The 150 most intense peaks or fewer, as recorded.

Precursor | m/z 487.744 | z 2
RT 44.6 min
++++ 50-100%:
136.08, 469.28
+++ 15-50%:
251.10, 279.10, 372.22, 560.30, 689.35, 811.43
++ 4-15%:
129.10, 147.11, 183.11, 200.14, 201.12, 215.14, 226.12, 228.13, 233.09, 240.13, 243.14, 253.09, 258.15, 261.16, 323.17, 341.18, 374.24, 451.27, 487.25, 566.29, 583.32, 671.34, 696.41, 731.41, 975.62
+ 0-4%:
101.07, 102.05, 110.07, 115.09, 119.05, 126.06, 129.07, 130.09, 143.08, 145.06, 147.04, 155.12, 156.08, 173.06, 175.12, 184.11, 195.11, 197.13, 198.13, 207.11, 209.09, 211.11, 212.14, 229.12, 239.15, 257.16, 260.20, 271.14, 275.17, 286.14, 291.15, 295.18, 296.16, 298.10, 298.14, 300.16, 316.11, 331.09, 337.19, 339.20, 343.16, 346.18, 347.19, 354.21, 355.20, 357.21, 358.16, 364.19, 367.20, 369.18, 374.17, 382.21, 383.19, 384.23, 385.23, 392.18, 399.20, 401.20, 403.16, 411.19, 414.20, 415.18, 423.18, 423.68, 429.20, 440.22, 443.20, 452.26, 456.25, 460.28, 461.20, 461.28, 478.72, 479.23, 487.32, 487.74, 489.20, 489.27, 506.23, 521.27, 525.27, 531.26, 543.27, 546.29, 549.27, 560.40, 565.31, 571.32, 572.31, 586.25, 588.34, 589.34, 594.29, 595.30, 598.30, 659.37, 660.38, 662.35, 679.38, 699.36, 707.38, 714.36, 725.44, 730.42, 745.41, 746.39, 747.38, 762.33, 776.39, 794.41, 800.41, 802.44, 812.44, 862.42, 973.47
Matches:
1. GDLEADINK	99%
Theoretical neutral mass: 973.4716 Da
Cleavages seen: 6 of 8
From protein: Uncharacterized protein (g.28729, A0A1B6F1M1)
Residues whose order the peaks leave open: G1-D2, A5-D6
What each peak is:
147.11	y1+
261.16	y2+
374.24	y3+
560.30	y5+
689.35	y6+
802.44	y7+
173.06	b2+
286.14	b3+
415.18	b4+
129.10	y1-H2O+
130.09	y1-NH3+
357.21	y3-NH3+
671.34	y6-H2O+
145.06	a2+
258.15	a3+
479.23	precursor-NH3++
102.05	imm. E
Likely co-fragmented peptide: YDLNPPQK, charge 2, m/z 487.75; its peaks: y2+ 275.17, b2+ 279.10, y3+ 372.22, b3+ 392.18, y4+ 469.28, b4+ 506.23, y5+ 583.32, y6+ 696.41, y7+ 811.43

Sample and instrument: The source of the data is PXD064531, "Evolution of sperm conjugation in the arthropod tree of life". Conditions of this sample: organism: Cuerna striata; material: spermatostyles (pooled from several males); extract: SDS-PAGE gel slice, in-gel tryptic digest; fraction: gel slice 3. Digested with trypsin. Measured on Orbitrap Fusion Lumos.